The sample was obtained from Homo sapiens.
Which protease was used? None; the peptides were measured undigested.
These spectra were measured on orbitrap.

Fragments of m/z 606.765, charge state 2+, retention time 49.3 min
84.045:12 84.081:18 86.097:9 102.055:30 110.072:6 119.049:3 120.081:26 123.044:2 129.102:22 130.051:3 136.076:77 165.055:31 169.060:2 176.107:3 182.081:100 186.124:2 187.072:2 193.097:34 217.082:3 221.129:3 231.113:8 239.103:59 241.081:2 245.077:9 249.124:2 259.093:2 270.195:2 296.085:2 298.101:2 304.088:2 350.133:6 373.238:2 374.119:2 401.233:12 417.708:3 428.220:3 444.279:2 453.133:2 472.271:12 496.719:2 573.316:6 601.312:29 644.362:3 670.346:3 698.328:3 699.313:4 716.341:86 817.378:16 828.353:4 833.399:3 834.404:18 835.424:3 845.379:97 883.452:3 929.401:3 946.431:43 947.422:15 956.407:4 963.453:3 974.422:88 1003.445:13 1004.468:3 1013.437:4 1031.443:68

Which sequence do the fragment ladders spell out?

The neutral mass is 1211.515 Da for the 2+ precursor at m/z 606.765.

Here is the b series, read from the N-terminus and starting from a proton (1.007):
b2 270.195: +269.188 = a gap that fits L/I + R (order open)
b3 401.233: +131.038 = M
b4 472.271: +71.038 = A
b5 601.312: +129.041 = E
b6 716.341: +115.029 = D
b7 845.379: +129.038 = E
b8 974.422: +129.043 = E
b9 1031.443: +57.021 = G
Remaining mass between the last b ion and MH+ - H2O: 163.07 = Y

From these steps alone: (269.188 Da)MAEDEEGY.

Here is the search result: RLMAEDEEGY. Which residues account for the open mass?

Gap 269.188 -> RL (269.185)
Calculated mass 1211.513 Da; observed 1211.515 Da.

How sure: 99%
Peak annotations: Imm-E-18 = 84.045 | Imm-L/I = 86.097 | Imm-E = 102.055 | Imm-Y = 136.076 | internal EG-18 = 169.060 | y1 = 182.081 | internal EG = 187.072 | internal ED-28 = 217.082 | y2 = 239.103 | internal EE-18 = 241.081 | internal ED = 245.077 | internal EE = 259.093 | b2 = 270.195 | y3-18 = 350.133 | a3 = 373.238 | internal EDE = 374.119 | b3 = 401.233 | a4 = 444.279 | b4 = 472.271 | a5 = 573.316 | b5 = 601.312 | b6-18 = 698.328 | b6-17 = 699.313 | b6 = 716.341 | b7-17 = 828.353 | b7 = 845.379 | a8 = 946.431 | b8-18 = 956.407 | b8 = 974.422 | a9 = 1003.445 | b9-18 = 1013.437 | b9 = 1031.443